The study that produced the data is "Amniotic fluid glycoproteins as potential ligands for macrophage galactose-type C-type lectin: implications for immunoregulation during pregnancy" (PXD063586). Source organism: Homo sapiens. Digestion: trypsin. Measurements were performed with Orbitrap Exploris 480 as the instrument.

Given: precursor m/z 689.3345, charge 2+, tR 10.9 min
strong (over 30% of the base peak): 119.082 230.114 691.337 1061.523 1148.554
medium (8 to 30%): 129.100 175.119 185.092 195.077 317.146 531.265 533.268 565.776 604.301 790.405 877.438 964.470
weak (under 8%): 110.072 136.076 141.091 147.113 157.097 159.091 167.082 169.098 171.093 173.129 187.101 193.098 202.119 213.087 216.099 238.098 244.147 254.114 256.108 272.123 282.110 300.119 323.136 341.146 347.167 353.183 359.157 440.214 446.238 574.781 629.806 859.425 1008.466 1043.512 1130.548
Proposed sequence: TQSPSSVSASVGDR, 99%
PTMs: none | Calculated mass: 1376.6532 Da | Precursor mass error: +0.9 ppm | Share of listed intensity explained: 83% | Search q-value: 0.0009 | Observed mass: 1376.654 Da
Ions assigned:
- 157.097: internal-VG
- 167.082: internal-SP-H2O
- 175.119: y1
- 185.092: internal-SP
- 202.119: a2
- 213.087: b2-NH3
- 216.099: internal-QS
- 230.114: b2
- 254.114: internal-SPS-H2O
- 272.123: internal-SPS
- 300.119: b3-NH3
- 317.146: b3
- 347.167: y3
- 359.157: internal-SPSS
- 446.238: y4
- 531.265: y11^2
- 533.268: y5
- 565.776: y12-H2O^2
- 574.781: y12^2
- 604.301: y6
- 629.806: y13-H2O^2
- 691.337: y7
- 790.405: y8
- 859.425: y9-H2O
- 877.438: y9
- 964.470: y10
- 1043.512: y11-H2O
- 1061.523: y11
- 1130.548: y12-H2O
- 1148.554: y12